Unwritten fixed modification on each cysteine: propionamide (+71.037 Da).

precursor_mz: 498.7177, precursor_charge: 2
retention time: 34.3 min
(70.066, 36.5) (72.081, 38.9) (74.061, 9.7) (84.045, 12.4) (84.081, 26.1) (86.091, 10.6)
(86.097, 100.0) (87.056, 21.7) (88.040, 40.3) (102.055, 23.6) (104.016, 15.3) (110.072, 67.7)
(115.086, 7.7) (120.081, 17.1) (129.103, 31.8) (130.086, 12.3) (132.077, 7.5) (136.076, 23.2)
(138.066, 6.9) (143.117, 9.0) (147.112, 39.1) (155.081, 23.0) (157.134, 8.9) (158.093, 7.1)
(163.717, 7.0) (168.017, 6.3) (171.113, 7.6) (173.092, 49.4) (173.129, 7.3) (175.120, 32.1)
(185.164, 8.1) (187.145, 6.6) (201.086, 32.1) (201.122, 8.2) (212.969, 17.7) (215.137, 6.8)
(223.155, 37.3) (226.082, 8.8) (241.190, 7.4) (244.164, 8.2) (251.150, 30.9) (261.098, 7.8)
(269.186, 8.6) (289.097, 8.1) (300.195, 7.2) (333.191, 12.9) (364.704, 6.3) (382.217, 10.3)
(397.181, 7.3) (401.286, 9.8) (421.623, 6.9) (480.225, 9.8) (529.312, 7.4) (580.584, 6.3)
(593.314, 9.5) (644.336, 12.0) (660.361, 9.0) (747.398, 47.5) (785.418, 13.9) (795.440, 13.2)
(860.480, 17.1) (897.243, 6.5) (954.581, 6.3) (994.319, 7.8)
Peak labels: {"147.112": "y1 +K", "333.191": "y2 +W", "480.225": "y3 +M[Oxidation]", "593.314": "y4 +L", "289.097": "b2 +NC", "129.103": "y1-H2O", "130.086": "y1-NH3", "529.312": "y4-CH4SO", "644.336": "y5-CH4SO", "87.056": "a1", "261.098": "a2", "84.081": "immonium K-NH3", "86.097": "immonium L/I", "88.040": "immonium D"}
Proposed peptide: NCDLM[Oxidation]WK
Match probability: 98%
Modifications: oxidation on M5 | Chemical formula: C42H65N11O13S2 | Calculated mass: 995.4205 Da | Precursor mass error: +0.4 ppm | Matched intensity: 30% | Cleavages seen: 5 of 6

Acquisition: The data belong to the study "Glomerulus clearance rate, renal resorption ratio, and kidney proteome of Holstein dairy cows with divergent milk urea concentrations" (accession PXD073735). Sampled organism(s): Bos taurus. Sample details: strain: German Holstein; material: kidney cortex and medulla; medium: total mixed ration, 15% crude protein. Protease for the digest: trypsin. The instrument was Q Exactive HF.